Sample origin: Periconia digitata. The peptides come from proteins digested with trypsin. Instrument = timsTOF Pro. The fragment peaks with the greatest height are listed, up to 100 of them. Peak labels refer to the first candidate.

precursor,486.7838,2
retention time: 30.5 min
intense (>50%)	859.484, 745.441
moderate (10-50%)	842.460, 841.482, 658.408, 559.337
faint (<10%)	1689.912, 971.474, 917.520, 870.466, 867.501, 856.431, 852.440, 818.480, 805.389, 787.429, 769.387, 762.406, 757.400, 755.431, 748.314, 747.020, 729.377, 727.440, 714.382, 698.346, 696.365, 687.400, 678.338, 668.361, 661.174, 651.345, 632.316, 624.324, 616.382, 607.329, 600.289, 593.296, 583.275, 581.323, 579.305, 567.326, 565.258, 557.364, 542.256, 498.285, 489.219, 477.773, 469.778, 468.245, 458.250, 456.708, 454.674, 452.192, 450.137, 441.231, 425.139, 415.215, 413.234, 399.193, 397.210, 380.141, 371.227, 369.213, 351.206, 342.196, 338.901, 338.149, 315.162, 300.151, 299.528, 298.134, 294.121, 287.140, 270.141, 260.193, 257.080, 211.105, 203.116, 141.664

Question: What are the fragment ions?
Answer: [(260.193, "y2"), (559.337, "y5"), (658.408, "y6"), (745.441, "y7"), (859.484, "y8"), (315.162, "b3"), (600.289, "b6"), (842.460, "y8-NH3"), (211.105, "b2-NH3"), (298.134, "b3-NH3"), (397.210, "b4-NH3"), (468.245, "b5-NH3"), (477.773, "p-H2O(2+)"), (300.151, "ADL internal"), (342.196, "DLL internal"), (413.234, "ADLL internal")]

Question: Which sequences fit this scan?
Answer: LNSVADLLK
ID confidence: high, 99%

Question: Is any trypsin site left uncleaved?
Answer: No.

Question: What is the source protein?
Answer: Glycogen debranching enzyme (PDIGIT_LOCUS14894, A0A9W4UTS3), residues 284 to 292.